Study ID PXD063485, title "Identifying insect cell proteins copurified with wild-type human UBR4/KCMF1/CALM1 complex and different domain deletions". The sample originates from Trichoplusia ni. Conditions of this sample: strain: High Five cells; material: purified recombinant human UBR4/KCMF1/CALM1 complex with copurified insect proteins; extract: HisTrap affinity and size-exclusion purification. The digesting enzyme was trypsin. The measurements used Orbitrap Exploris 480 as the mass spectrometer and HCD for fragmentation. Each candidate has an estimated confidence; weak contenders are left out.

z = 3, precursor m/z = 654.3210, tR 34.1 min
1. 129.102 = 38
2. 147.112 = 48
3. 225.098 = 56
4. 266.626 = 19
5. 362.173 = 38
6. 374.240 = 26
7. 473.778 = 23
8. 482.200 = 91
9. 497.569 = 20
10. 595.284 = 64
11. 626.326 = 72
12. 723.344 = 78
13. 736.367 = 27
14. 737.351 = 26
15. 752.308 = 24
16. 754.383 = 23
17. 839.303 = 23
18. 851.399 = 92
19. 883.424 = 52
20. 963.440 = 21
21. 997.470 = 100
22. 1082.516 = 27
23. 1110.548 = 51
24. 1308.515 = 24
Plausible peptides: {"HSQELQQLNEQHDQVK": "confident"}
Modifications: none
Error: +0.7 ppm
Intensity explained: 83%
Order taken from the database: H1-S2, Q3-E4, H12-D13, Q14-V15
Peak annotations: 147.112 is y1 +K; 374.240 is y3 +QV; 626.326 is y5 +HD; 754.383 is y6 +Q; 883.424 is y7 +E; 997.470 is y8 +N; 1110.548 is y9 +L; 225.098 is b2 +HS; 482.200 is b4 +QE; 595.284 is b5 +L; 723.344 is b6 +Q; 362.173 is b6++; 851.399 is b7 +Q; 129.102 is y1-H2O; 736.367 is y6-H2O; 737.351 is y6-NH3